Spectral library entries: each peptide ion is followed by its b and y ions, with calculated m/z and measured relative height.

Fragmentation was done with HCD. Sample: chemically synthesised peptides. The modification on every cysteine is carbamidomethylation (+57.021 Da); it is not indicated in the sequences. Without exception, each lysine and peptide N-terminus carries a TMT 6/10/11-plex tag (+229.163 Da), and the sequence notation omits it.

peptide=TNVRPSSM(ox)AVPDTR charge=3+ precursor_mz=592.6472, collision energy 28
-----
1) 175.1190:1.2 "y1"
2) 276.1666:100.0 "y2"
3) 350.7188:1.2 "b4 2+"
4) 587.3148:2.4 "y5"
5) 644.8477:7.3 "b10 2+"
6) 750.8875:82.9 "b12 2+"
-----

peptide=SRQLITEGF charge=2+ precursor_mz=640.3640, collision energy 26
-----
1) 166.0863:11.1 "y1"
2) 223.1077:11.1 "y2"
3) 414.2687:22.2 "b5 2+"
4) 453.1980:11.1 "y4"
5) 464.7925:11.1 "b6 2+"
6) 529.3138:100.0 "b7 2+"
7) 557.8245:44.4 "b8 2+"
8) 827.5300:22.2 "b5"
9) 928.5778:11.1 "b6"
-----

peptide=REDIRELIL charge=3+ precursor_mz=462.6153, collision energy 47
-----
1) 132.1019:15.0 "y1"
2) 193.6393:12.0 "b1 2+"
3) 245.1860:2.0 "y2"
4) 258.1606:8.0 "b2 2+"
5) 315.6741:100.0 "b3 2+"
6) 372.2161:13.0 "b4 2+"
7) 386.2713:5.0 "b1"
8) 450.2667:10.0 "b5 2+"
9) 500.7873:8.0 "y8 2+"
10) 514.7880:6.0 "b6 2+"
11) 515.3139:4.0 "b2"
12) 630.3409:16.0 "b3"
13) 643.4138:5.0 "y5"
14) 743.4249:6.0 "b4"
15) 756.4978:4.0 "y6"
-----